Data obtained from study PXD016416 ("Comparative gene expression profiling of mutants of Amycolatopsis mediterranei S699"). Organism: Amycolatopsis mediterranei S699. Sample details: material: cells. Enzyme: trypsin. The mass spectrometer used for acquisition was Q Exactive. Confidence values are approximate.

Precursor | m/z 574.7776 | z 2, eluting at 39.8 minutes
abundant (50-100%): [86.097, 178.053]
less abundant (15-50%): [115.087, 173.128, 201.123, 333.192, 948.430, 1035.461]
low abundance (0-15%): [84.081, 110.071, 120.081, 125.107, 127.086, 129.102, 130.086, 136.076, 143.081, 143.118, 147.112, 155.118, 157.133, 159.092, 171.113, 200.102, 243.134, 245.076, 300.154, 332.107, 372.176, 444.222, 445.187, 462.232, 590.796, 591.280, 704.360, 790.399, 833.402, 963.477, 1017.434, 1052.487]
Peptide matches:
1. LSDELEEWK, 99%
Modifications: none
Formula: C51H77N11O19
Calculated mass: 1147.5397 Da
Explained intensity: 66%
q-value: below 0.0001
Precursor neutral mass: 1147.541 Da
Ion assignments:
- y1 +K, 147.112
- y2 +W, 333.192
- y3 +E, 462.232
- y4 +E, 591.280
- y5 +L, 704.360
- y6 +E, 833.402
- y7 +D, 948.430
- y8 +S, 1035.461
- b2 +LS, 201.123
- y1-H2O, 129.102
- y1-NH3, 130.086
- y3-H2O, 444.222
- a2, 173.128
- int(EL), 243.134
- int(DE), 245.076
- int(SDE), 332.107
- int(ELE), 372.176
- imm(K-NH3), 84.081
- imm(L/I), 86.097
- imm(W), 159.092